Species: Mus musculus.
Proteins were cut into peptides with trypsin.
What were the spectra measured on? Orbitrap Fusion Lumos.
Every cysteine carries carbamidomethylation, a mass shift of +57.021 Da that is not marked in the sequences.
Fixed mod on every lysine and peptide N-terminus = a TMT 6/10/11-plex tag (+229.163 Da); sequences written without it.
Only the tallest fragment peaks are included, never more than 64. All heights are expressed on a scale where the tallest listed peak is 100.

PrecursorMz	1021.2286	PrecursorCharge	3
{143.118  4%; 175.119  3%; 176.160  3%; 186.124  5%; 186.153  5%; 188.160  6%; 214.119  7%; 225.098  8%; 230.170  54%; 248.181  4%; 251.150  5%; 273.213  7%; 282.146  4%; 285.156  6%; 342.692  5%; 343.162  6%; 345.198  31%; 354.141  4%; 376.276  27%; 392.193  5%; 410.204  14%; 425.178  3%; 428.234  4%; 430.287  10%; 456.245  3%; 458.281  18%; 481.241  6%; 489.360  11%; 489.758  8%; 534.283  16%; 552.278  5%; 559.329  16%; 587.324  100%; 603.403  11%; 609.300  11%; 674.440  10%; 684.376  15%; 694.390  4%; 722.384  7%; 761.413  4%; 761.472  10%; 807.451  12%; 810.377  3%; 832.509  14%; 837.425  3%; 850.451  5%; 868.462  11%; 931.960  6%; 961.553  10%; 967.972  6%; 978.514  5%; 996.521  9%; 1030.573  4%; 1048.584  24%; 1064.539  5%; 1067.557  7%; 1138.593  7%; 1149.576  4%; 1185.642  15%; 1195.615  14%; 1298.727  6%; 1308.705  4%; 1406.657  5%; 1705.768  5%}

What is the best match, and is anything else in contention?
DLEPPSQAAGINVEIIHSEASANLK (0.99)

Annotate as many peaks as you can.
b3 = 587.324, whole tag = 230.170, b1 = 345.198, y1 = 376.276, y8 = 1048.584, b2 = 458.281, a3 = 559.329, y9 = 1185.642, b4 = 684.376, y6 = 832.509, b10 = 1195.615, int(PPSQ) = 410.204, y3 = 603.403, b6 = 868.462, y2 = 489.360, y5 = 761.472, y4 = 674.440, a2 = 430.287, y7 = 961.553, b7 = 996.521, int(HS) = 225.098, int(NV) = 214.119, b8 = 1067.557, b9 = 1138.593, int(PPSQA) = 481.241, int(NVE) = 343.162, int(GIN) = 285.156, y10 = 1298.727, b7-H2O = 978.514, int(NV-CO) = 186.124, b6-H2O = 850.451, int(PPSQAA) = 552.278, int(IH) = 251.150, b11 = 1308.705, int(PPS) = 282.146, y8-H2O = 1030.573, int(HSE) = 354.141, int(HSEA) = 425.178, int(INVE) = 456.245